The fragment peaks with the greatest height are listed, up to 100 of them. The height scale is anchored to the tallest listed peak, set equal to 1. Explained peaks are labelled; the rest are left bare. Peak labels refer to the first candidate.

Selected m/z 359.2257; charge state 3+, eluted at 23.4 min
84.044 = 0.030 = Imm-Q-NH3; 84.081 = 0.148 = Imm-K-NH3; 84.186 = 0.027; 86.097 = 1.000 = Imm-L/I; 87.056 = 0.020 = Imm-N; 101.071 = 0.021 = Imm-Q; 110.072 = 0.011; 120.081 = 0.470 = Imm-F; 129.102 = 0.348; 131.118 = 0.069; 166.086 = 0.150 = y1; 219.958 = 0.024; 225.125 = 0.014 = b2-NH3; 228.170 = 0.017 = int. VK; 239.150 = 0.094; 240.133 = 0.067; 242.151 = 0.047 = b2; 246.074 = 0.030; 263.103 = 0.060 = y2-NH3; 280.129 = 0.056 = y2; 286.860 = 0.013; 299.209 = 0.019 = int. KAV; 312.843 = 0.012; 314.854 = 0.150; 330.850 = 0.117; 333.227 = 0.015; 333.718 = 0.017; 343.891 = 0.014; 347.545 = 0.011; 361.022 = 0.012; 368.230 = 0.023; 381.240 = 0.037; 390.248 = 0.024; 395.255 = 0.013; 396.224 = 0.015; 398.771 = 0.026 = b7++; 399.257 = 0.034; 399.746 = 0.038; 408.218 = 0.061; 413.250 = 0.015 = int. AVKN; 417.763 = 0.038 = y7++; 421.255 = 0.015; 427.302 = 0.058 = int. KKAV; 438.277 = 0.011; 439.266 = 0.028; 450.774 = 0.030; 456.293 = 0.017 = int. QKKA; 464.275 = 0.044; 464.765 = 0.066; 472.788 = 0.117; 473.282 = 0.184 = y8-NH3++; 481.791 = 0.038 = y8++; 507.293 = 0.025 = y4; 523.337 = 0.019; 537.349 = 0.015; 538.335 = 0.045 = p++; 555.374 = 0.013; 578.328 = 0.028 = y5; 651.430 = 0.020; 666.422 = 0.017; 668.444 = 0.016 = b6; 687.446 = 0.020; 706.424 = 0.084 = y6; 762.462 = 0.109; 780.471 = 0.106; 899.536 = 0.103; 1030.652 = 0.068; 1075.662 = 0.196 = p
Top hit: IQKKAVKNF (prob. 99%)
Theoretical neutral mass: 1074.6550 Da
Mass error: +0.3 ppm
Intensity explained: 58%
Cleavages seen: 8 of 8
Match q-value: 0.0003
Measured neutral mass: 1074.655 Da

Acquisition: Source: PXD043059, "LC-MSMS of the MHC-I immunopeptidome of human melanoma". Derived from Homo sapiens. Experimental condition: extract: MHC class I immunoprecipitated peptides. Sample preparation did not include digestion with a protease. Acquisition instrument: orbitrap.